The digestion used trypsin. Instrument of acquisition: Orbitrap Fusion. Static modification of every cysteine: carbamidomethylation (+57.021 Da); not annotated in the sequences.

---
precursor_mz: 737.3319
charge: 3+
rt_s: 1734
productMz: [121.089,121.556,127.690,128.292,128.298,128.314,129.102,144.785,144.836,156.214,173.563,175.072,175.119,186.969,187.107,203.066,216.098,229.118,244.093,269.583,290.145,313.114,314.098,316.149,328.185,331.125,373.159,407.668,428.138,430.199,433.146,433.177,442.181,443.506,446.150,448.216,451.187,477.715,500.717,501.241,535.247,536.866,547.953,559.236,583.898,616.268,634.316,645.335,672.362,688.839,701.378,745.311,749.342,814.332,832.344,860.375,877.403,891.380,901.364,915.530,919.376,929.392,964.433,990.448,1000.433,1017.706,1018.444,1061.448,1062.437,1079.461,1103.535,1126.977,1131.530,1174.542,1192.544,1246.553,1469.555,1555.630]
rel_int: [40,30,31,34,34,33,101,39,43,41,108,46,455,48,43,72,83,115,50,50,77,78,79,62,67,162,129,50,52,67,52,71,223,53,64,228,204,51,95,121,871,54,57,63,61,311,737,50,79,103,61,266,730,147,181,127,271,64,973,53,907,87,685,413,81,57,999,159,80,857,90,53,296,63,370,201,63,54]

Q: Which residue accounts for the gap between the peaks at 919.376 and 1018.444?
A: Spacing 99.068 -> valine (V), residue mass 99.068.

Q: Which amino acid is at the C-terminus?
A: Arginine, symbol R.

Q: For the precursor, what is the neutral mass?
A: Mass (neutral) 2208.974 Da, computed as (m/z − 1.00728) × 3.

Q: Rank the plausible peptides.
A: RQTDDESSVLDSQDVSSADR
Confidence: secure, 99%
Next best: nothing close

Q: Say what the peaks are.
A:
y1: 175.119
y2: 290.145
y4: 448.216
y5: 535.247
y6: 634.316
y7: 749.342
y8: 877.403
y9: 964.433
y10: 1079.461
y11: 1192.544
b4: 501.241
b5: 616.268
b6: 745.311
b6++: 373.159
b7: 832.344
b8: 919.376
b9: 1018.444
b10: 1131.530
b11: 1246.553
y4-NH3++: 216.098
y8-NH3: 860.375
y10-H2O: 1061.448
y10-NH3: 1062.437
y11-H2O: 1174.542
b7-H2O: 814.332
b7-H2O++: 407.668
b8-H2O: 901.364
b8-H2O++: 451.187
b9-H2O: 1000.433
b9-H2O++: 500.717
a8: 891.380
a9: 990.448
a10: 1103.535
internal SS: 175.072
internal SV: 187.107
internal DS: 203.066
internal LD: 229.118
internal QD: 244.093
internal DSQ-H2O: 313.114
internal LDS: 316.149
internal VLD: 328.185
internal DSQ: 331.125
internal DSQD: 446.150